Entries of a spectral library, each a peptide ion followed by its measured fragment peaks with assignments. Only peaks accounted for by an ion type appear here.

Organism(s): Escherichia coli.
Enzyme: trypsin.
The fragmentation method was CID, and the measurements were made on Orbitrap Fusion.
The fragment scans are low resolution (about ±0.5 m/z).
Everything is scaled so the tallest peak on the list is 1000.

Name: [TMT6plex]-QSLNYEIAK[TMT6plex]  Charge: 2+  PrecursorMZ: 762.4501
```
mz: 1166.54 | y: 396 | label: y8
mz: 1148.60 | y: 220 | label: b8
mz: 1130.50 | y: 88 | label: b8-H2O
mz: 1079.59 | y: 159 | label: y7
mz: 1077.59 | y: 386 | label: b7
mz: 966.56 | y: 330 | label: y6
mz: 964.62 | y: 349 | label: b6
mz: 949.46 | y: 60 | label: y6-NH3
mz: 946.39 | y: 161 | label: b6-H2O
mz: 852.35 | y: 131 | label: y5
mz: 835.37 | y: 110 | label: b5
mz: 807.52 | y: 69 | label: a5
mz: 753.67 | y: 1000 | label: parent-H2O 2+
mz: 689.39 | y: 252 | label: y4
mz: 560.28 | y: 178 | label: y3
mz: 558.24 | y: 81 | label: b3
mz: 447.17 | y: 215 | label: y2
mz: 445.05 | y: 136 | label: b2
mz: 376.19 | y: 144 | label: y1
mz: 330.08 | y: 61 | label: a1
```
Confidence: 99%

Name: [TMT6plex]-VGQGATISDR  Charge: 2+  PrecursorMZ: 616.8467
```
mz: 1059.54 | y: 56 | label: b9 M+1
mz: 1058.54 | y: 903 | label: b9
mz: 1040.51 | y: 55 | label: b9-H2O
mz: 944.35 | y: 39 | label: b8 M+1
mz: 943.49 | y: 105 | label: b8
mz: 925.51 | y: 20 | label: b8-H2O
mz: 905.26 | y: 48 | label: y9 M+1
mz: 904.37 | y: 476 | label: y9
mz: 886.44 | y: 28 | label: y9-H2O
mz: 857.26 | y: 37 | label: b7 M+1
mz: 856.44 | y: 168 | label: b7
mz: 847.39 | y: 34 | label: y8
mz: 838.42 | y: 65 | label: b7-H2O
mz: 743.40 | y: 142 | label: b6
mz: 720.32 | y: 23 | label: y7 M+1
mz: 719.18 | y: 128 | label: y7
mz: 715.36 | y: 20 | label: a6
mz: 642.27 | y: 94 | label: b5
mz: 608.06 | y: 1000 | label: parent-H2O 2+
mz: 591.22 | y: 34 | label: y5
mz: 574.21 | y: 39 | label: y5-NH3
mz: 553.34 | y: 22 | label: b4-H2O
mz: 514.18 | y: 58 | label: b3
mz: 490.28 | y: 22 | label: y4
mz: 377.09 | y: 20 | label: y3
mz: 329.22 | y: 127 | label: b1
mz: 301.24 | y: 75 | label: a1
mz: 272.03 | y: 97 | label: y2-H2O
mz: 175.01 | y: 42 | label: y1
```
Confidence: 99%

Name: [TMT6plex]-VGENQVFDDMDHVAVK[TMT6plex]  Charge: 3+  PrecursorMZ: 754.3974
```
mz: 1479.56 | y: 137 | label: b11
mz: 1233.58 | y: 90 | label: b9
mz: 1119.58 | y: 130 | label: b8 M+1
mz: 1118.53 | y: 157 | label: b8
mz: 943.72 | y: 235 | label: b15 2+
mz: 894.21 | y: 544 | label: b14 2+
mz: 858.79 | y: 713 | label: b13 2+
mz: 856.53 | y: 100 | label: b6
mz: 809.32 | y: 1000 | label: b12 2+
mz: 782.46 | y: 96 | label: y5
mz: 645.34 | y: 240 | label: y4
mz: 617.39 | y: 154 | label: b9 2+
mz: 572.37 | y: 145 | label: y8 2+
mz: 546.28 | y: 775 | label: y3
mz: 476.40 | y: 69 | label: y2 M+1
mz: 475.26 | y: 168 | label: y2
mz: 377.23 | y: 71 | label: y1 M+1
mz: 376.23 | y: 268 | label: y1
```
Confidence: 99%

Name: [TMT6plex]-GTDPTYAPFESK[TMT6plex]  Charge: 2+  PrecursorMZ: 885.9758
```
mz: 1308.48 | y: 29 | label: b10
mz: 1269.57 | y: 113 | label: y9 M+1
mz: 1268.68 | y: 1000 | label: y9
mz: 1070.46 | y: 53 | label: y7
mz: 1053.51 | y: 34 | label: y7-NH3
mz: 1052.45 | y: 29 | label: y7-H2O
mz: 936.16 | y: 20 | label: b7 M+1
mz: 935.36 | y: 120 | label: b7
mz: 907.46 | y: 124 | label: y6
mz: 876.93 | y: 91 | label: parent-H2O 2+
mz: 864.53 | y: 114 | label: b6
mz: 837.33 | y: 45 | label: y5 M+1
mz: 836.47 | y: 263 | label: y5
mz: 739.34 | y: 23 | label: y4
mz: 592.28 | y: 23 | label: y3
mz: 503.26 | y: 489 | label: b3
mz: 463.18 | y: 59 | label: y2
```
Confidence: 99%

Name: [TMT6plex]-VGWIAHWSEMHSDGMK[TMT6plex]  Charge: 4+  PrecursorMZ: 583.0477
```
mz: 893.49 | y: 83 | label: b6
mz: 823.03 | y: 134 | label: y12 2+
mz: 787.65 | y: 368 | label: y11 2+
mz: 782.32 | y: 92 | label: b11 2+
mz: 767.34 | y: 180 | label: y5 M+1
mz: 766.29 | y: 496 | label: y5
mz: 757.45 | y: 300 | label: b5 M+1
mz: 756.44 | y: 651 | label: b5
mz: 718.90 | y: 1000 | label: y10 2+
mz: 713.94 | y: 323 | label: b10 2+
mz: 685.45 | y: 270 | label: b4
mz: 680.40 | y: 80 | label: y4 M+1
mz: 679.29 | y: 246 | label: y4
mz: 648.32 | y: 638 | label: b9 2+
mz: 625.87 | y: 554 | label: y9 2+
mz: 608.43 | y: 355 | label: b14 3+
mz: 573.30 | y: 98 | label: b3 M+1
mz: 572.21 | y: 228 | label: b3
mz: 564.33 | y: 279 | label: y3
mz: 551.10 | y: 409 | label: b12 3+
mz: 540.35 | y: 239 | label: b7 2+
mz: 517.72 | y: 644 | label: y7 2+
mz: 507.22 | y: 123 | label: y2
mz: 447.33 | y: 628 | label: b6 2+
mz: 376.21 | y: 326 | label: y1
```
Confidence: 99%

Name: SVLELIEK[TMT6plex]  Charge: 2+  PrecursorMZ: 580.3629
```
mz: 860.49 | y: 89 | label: y5
mz: 785.48 | y: 60 | label: b7 M+1
mz: 784.34 | y: 417 | label: b7
mz: 767.25 | y: 14 | label: b7-H2O M+1
mz: 766.38 | y: 110 | label: b7-H2O
mz: 732.43 | y: 29 | label: y4 M+1
mz: 731.41 | y: 209 | label: y4
mz: 713.34 | y: 36 | label: y4-H2O
mz: 655.35 | y: 622 | label: b6
mz: 638.36 | y: 36 | label: b6-H2O M+1
mz: 637.34 | y: 223 | label: b6-H2O
mz: 627.33 | y: 41 | label: a6
mz: 619.28 | y: 87 | label: y3 M+1
mz: 618.33 | y: 551 | label: y3
mz: 571.34 | y: 322 | label: parent-H2O 2+
mz: 542.25 | y: 377 | label: b5
mz: 524.37 | y: 220 | label: b5-H2O
mz: 506.51 | y: 122 | label: y2 M+1
mz: 505.31 | y: 1000 | label: y2
mz: 487.27 | y: 177 | label: y2-H2O or y6 2+
mz: 429.26 | y: 118 | label: b4
mz: 411.19 | y: 46 | label: b4-H2O
mz: 376.26 | y: 595 | label: y1
mz: 300.14 | y: 34 | label: b3
```
Confidence: 99%